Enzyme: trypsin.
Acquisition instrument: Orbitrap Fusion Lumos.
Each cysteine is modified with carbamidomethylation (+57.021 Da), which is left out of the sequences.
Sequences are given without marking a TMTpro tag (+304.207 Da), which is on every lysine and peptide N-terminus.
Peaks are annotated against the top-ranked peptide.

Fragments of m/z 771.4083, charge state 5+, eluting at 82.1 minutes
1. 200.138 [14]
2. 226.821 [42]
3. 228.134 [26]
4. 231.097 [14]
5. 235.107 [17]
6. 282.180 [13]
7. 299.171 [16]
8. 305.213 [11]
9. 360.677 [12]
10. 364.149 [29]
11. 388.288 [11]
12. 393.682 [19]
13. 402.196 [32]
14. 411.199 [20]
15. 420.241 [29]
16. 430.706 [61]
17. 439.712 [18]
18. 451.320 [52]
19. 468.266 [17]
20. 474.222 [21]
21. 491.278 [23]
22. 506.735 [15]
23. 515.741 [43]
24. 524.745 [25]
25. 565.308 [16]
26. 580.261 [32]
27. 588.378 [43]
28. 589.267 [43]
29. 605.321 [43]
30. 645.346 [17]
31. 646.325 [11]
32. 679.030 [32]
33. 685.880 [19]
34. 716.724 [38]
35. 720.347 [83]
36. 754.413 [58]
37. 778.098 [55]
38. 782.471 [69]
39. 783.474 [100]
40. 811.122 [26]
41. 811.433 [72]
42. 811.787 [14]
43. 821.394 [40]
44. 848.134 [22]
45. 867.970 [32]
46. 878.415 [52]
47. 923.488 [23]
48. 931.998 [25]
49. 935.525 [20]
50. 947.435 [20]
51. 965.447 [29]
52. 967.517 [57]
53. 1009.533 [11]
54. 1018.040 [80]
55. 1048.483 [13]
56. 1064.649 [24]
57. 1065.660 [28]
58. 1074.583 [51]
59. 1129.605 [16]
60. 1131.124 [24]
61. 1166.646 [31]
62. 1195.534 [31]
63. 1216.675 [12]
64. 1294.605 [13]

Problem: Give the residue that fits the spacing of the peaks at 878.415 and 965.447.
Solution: The observed gap, 87.032, agrees with the residue mass of serine (S), 87.032.

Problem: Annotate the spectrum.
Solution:
451.320 → y1+
588.378 → y2+
935.525 → y5+
468.266 → y5++
1129.605 → y7+
565.308 → y7++
685.880 → y9++
754.413 → y10++
811.433 → y11++
867.970 → y12++
931.998 → y13++
967.517 → y14++
645.346 → y14+++
1018.040 → y15++
679.030 → y15+++
1074.583 → y16++
716.724 → y16+++
1131.124 → y17++
1166.646 → y18++
778.098 → y18+++
811.122 → y19+++
420.241 → b1+
491.278 → b2+
605.321 → b3+
720.347 → b4+
821.394 → b5+
878.415 → b6+
965.447 → b7+
1195.534 → b9+
1294.605 → b10+
923.488 → y13-NH3++
1009.533 → y15-NH3++
947.435 → b7-H2O+
1048.483 → b8-H2O+
200.138 → internal-VQ-CO
228.134 → internal-VQ
231.097 → internal-TE
299.171 → internal-QVA
305.213 → tag ion

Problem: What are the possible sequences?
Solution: DANDTGSTEVQVALLTAQINHLQGHFAEHK
Confidence: 0.99

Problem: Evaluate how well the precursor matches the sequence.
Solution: The theoretical value, m/z 771.4083, yields a relative error of 0.0 ppm.

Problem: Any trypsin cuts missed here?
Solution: Zero.

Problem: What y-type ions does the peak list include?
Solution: y1, y2, y5, y7, y9, y10, y11, y12, y13, y14, y15, y16, y17, y18 and y19.